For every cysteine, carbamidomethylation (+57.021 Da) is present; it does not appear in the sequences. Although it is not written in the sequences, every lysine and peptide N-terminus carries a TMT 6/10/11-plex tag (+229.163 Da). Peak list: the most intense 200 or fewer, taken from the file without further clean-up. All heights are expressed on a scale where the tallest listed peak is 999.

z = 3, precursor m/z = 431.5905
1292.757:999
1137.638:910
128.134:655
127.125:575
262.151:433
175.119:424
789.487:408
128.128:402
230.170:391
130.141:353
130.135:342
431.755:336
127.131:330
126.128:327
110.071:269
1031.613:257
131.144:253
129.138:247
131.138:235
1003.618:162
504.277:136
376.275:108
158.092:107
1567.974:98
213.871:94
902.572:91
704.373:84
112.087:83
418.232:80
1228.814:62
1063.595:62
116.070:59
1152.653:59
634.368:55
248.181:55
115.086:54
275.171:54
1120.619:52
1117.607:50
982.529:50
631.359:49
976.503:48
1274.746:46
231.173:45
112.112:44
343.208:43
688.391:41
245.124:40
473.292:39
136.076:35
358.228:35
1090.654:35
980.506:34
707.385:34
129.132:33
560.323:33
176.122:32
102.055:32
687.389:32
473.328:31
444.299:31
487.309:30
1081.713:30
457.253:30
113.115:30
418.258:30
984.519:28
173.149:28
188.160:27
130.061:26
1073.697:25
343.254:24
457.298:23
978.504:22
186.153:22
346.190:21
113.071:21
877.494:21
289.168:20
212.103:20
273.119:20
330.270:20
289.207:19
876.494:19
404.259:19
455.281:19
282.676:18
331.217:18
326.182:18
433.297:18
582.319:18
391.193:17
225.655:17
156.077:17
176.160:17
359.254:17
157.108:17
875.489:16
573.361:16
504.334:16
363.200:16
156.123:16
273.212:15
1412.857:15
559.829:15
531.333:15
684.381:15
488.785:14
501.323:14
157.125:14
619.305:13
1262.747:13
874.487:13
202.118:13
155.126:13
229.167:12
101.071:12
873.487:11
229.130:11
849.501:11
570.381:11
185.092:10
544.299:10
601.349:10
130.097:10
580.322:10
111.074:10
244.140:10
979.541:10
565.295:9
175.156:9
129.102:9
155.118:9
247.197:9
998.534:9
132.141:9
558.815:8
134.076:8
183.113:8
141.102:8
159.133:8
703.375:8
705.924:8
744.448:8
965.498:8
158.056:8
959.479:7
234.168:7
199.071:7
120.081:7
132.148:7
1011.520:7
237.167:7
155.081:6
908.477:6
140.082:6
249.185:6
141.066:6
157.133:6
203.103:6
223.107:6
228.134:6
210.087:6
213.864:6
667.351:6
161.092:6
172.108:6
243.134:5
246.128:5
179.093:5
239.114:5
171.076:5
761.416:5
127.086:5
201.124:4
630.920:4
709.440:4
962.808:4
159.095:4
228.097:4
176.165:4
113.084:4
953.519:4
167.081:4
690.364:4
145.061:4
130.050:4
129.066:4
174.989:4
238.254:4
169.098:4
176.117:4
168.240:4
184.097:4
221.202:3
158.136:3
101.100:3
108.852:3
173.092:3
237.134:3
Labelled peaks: y_1 +R = 175.119 | y_2 +S = 262.151 | y_3 +E = 391.193 | y_4 +L = 504.277 | y_5 +D = 619.305 | y_6 2+ +K = 488.785 | b_3 +SKD = 789.487 | b_4 +L = 902.572 | b_5 +E = 1031.613 | b_6 2+ +S = 559.829 | y_1-H2O = 157.108 | y_1-NH3 = 158.092 | y_2-H2O = 244.140 | y_2-NH3 = 245.124 | a_1 = 289.207 | a_5 = 1003.618 | prec = 1292.757 | imm(E) = 102.055 | imm(R-NH3) = 112.087 | cleaved tag = 230.170 | tag reporter = 126.128 | tag reporter = 127.125 | tag reporter = 127.131 | tag reporter = 128.128 | tag reporter = 128.134 | tag reporter = 129.132 | tag reporter = 129.138 | tag reporter = 130.135 | tag reporter = 130.141 | tag reporter = 131.138 | tag reporter = 131.144 | tag reporter iso1 = 132.141 | tag reporter iso1 = 132.148 | y_1-NH3 iso1 = 159.095 | y_1 iso1 = 176.122 | cleaved tag iso1 = 231.173 | y_2-NH3 iso1 = 246.128
Putative IDs:
#1 SKDLESR (99%)
Elemental formula: C49[13C]8H99N13[15N]2O18
Monoisotopic mass: 1291.7502 Da
Precursor error: -0.4 ppm
Organism: Homo sapiens

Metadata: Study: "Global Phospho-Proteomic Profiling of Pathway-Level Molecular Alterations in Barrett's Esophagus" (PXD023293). Taxonomy: Homo sapiens. The digest was prepared with trypsin. The mass spectrometer used for acquisition was Q Exactive HF-X. Fragment peaks have been charge-reduced to 1+ wherever their charge could be determined.